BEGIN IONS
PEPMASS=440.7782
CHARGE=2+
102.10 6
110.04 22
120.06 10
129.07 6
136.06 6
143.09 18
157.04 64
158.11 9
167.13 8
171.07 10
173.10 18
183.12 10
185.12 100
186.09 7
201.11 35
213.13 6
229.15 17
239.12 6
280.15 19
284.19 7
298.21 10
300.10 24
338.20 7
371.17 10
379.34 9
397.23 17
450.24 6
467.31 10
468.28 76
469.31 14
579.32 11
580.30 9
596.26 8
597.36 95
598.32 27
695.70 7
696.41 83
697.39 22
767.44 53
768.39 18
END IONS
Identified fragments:
- y5+, 597.36
- y7+, 767.44
- b2+, 185.12
- b3+, 284.19
- b7+, 696.41
- y5-H2O+, 579.32
- y5-NH3+, 580.30
Top hit: LAVEAVLR(+10.01) (prob. 99%)
Modified residues: a heavy SILAC label on R8
Molecular formula: C33[13C]6H71N7[15N]4O11
Calculated mass: 879.5417 Da
Intensity explained: 40%
Cleavages seen: 4 of 7
Taxon: Homo sapiens
Observed mass: 879.542 Da
Stretches of unproven order: E4-L7

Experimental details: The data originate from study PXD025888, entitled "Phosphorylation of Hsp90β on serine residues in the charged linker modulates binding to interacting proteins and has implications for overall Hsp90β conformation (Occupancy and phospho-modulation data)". Sample from Homo sapiens. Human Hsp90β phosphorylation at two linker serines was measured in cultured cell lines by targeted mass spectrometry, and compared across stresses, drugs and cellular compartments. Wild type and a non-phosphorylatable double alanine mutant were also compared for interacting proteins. Instrument used: Orbitrap Fusion.